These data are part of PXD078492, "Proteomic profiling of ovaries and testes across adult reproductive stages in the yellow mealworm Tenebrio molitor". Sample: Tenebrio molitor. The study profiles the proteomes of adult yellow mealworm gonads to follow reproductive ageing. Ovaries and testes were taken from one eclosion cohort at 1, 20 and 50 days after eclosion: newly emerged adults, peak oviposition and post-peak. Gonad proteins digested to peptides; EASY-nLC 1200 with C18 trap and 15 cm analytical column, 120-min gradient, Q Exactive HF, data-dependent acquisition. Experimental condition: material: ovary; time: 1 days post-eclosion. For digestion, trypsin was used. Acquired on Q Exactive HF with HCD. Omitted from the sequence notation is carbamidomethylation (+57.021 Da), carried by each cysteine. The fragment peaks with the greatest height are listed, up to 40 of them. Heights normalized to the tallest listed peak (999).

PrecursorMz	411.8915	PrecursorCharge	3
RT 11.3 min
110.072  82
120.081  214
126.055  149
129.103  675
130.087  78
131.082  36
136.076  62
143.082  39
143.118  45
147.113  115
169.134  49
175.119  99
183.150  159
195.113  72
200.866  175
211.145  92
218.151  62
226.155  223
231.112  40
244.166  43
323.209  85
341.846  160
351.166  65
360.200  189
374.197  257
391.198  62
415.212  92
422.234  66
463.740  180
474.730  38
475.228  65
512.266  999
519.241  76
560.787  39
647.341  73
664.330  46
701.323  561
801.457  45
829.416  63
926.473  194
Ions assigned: 175.12 = y1 +R | 360.20 = y3 +GQ | 475.23 = y4 +D | 701.32 = y6 +PE | 351.17 = y6++ | 829.42 = y7 +K | 415.21 = y7++ | 926.47 = y8 +P | 463.74 = y8++ | 512.27 = y9++ +P | 341.85 = y9+++ | 560.79 = y10++ +P | 374.20 = y10+++ | 211.15 = b2 +IP | 183.15 = a2 | 195.11 = int. PP | 226.16 = int. PK | 323.21 = int. PPK | 664.33 = int. PPKPED
Top candidate: IPPPKPEDGQR (prob. 99%)
Mods: none | Elemental formula: C54H88N16O17 | Theoretical neutral mass: 1232.6513 Da | Mass error: +1.1 ppm | Cleavages seen: 8 of 10 | Precursor neutral mass: 1232.653 Da